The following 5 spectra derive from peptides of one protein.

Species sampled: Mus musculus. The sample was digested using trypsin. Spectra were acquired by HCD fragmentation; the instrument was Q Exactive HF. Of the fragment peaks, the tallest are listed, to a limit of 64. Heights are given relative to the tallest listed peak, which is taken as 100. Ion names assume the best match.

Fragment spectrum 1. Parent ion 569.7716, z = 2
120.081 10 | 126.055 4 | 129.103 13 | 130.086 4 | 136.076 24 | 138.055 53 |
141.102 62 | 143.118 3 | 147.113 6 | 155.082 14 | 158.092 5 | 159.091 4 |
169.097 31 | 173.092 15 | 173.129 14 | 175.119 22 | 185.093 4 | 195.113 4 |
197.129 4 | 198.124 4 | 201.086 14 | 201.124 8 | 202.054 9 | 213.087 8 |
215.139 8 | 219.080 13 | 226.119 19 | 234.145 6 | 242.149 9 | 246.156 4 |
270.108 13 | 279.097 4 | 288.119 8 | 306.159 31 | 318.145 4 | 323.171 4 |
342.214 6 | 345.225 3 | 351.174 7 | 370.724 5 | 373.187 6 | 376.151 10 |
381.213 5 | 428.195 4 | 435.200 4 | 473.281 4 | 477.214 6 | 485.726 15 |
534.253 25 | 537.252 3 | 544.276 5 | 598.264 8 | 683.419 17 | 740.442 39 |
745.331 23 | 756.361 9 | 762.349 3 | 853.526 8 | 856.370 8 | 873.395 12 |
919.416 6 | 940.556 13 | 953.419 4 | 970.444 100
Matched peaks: {"y1": 175.119, "y2": 306.159, "y3": 435.200, "y4": 598.264, "y5": 745.331, "y6": 873.395, "y7": 970.444, "y7++": 485.726, "y8++": 534.253, "b2": 169.097, "y1-NH3": 158.092, "y6-NH3": 856.370, "y6-H2O++": 428.195, "y7-NH3": 953.419, "y7-NH3++": 477.214, "a2": 141.102, "internal PP": 195.113, "internal PQ-CO": 198.124, "internal PQ": 226.119, "internal PPQ": 323.171, "internal PQF": 373.187, "internal PPQFYE": 762.349, "imm. F": 120.081, "imm. Y": 136.076}
Possible identities: {"APPQFYEMR": "99%"}

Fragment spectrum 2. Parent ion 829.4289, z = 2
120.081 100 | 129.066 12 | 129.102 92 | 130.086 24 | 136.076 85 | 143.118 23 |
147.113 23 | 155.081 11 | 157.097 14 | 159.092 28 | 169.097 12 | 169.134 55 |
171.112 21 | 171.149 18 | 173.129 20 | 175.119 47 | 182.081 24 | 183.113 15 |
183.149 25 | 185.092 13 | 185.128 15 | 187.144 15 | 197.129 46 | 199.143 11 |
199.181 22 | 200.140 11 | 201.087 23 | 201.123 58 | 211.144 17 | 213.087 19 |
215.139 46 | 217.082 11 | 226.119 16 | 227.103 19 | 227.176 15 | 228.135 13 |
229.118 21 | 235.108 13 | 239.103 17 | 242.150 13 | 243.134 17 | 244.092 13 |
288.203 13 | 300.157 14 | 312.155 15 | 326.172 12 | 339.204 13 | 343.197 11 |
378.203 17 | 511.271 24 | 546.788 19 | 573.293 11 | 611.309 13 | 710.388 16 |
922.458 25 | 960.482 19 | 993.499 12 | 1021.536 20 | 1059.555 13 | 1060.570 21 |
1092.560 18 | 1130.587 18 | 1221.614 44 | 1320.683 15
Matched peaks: {"y1": 182.081, "y2": 239.103, "b2": 229.118, "b3": 326.172, "b6": 710.388, "b8": 922.458, "b9": 1021.536, "b9++": 511.271, "b10": 1092.560, "b10++": 546.788, "b11": 1221.614, "b11++": 611.309, "b12": 1320.683, "a2": 201.123, "internal VAE": 300.157, "internal PDV": 312.155, "imm. Y": 136.076}
Possible identities: {"DIPRVEPDVAEVVGY": "99%"}

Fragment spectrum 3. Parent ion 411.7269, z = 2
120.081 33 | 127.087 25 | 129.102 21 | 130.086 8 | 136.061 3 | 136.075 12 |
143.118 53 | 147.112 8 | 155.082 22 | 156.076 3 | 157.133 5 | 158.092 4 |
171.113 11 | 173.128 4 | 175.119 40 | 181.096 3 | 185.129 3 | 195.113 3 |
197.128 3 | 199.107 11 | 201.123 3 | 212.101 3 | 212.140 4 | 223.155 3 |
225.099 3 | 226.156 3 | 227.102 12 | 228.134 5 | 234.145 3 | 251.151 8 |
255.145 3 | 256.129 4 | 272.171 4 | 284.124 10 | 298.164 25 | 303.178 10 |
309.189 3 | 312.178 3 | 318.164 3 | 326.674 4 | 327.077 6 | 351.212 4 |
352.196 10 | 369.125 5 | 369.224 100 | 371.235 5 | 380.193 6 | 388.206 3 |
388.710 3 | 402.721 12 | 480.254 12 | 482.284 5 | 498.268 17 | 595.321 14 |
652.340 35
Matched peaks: {"y1": 175.119, "y2": 272.171, "y3": 369.224, "y4": 498.268, "y5": 595.321, "y5++": 298.164, "y6": 652.340, "y6++": 326.674, "b2": 171.113, "b3": 228.134, "y1-NH3": 158.092, "y2-NH3": 255.145, "y3-H2O": 351.212, "y3-NH3": 352.196, "y4-H2O": 480.254, "y6-NH3++": 318.164, "a2": 143.118, "precursor-H2O++": 402.721, "internal GP-CO": 127.087, "internal GP": 155.082, "internal PP": 195.113, "internal PE-CO": 199.107, "internal PE": 227.102, "internal GPE": 284.124}
Possible identities: {"GLGPEPPR": "99%"}

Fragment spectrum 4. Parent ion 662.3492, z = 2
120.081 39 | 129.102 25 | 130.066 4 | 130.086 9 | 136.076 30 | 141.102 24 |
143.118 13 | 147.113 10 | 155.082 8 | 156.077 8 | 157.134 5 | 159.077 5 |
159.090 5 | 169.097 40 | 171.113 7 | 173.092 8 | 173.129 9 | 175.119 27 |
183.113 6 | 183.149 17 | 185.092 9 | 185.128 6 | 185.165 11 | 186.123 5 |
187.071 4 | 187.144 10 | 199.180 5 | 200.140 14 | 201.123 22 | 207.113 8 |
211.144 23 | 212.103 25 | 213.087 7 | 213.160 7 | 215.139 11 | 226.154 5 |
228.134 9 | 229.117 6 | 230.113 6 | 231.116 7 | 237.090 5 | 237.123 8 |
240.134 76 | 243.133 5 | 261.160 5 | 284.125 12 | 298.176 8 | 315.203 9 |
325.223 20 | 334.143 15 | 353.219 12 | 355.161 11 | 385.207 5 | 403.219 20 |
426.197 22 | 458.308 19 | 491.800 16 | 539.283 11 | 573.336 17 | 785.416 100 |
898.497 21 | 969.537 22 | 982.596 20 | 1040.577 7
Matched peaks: {"y1": 175.119, "y4": 458.308, "y5": 573.336, "y7": 785.416, "y8": 898.497, "y9": 969.537, "y10": 1040.577, "b2": 187.071, "b3": 284.125, "b4": 355.161, "b5": 426.197, "b6": 539.283, "a2": 159.077, "internal PAA": 240.134, "internal PAAL": 353.219}
Possible identities: {"ADPAALPDDVALR": "99%"}

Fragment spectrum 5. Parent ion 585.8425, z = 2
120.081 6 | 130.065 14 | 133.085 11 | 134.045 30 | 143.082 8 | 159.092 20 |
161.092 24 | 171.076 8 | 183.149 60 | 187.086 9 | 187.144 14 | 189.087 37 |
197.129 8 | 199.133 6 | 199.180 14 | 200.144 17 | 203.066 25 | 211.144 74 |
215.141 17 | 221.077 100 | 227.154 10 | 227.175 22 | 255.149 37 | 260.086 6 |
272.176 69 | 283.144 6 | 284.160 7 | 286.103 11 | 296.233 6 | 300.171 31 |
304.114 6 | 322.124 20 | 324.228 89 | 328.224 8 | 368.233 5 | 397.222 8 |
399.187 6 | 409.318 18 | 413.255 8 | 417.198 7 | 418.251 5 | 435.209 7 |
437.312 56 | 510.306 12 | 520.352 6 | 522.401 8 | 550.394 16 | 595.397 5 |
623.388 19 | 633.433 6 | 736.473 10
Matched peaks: {"y1": 134.045, "y2": 221.077, "y3": 322.124, "y4": 435.209, "b2": 300.171, "b3": 397.222, "b4": 510.306, "b5": 623.388, "b6": 736.473, "y2-H2O": 203.066, "y3-H2O": 304.114, "y4-H2O": 417.198, "a2": 272.176, "a5": 595.397, "internal LPI": 324.228, "internal LLT": 328.224, "internal LPII": 437.312, "internal PIILL": 550.394, "imm. W": 159.092}
Possible identities: {"WLPIILLTSD": "99%"}

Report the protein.
Acyl-coenzyme A diphosphatase NUDT19 (Nudt19, P11930).

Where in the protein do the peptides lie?
GLGPEPPR (75-82), ADPAALPDDVALR (94-106), DIPRVEPDVAEVVGY (202-216), APPQFYEMR (236-244), WLPIILLTSD (270-279).

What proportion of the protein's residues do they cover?
A total of 55 of 357 residues (15%).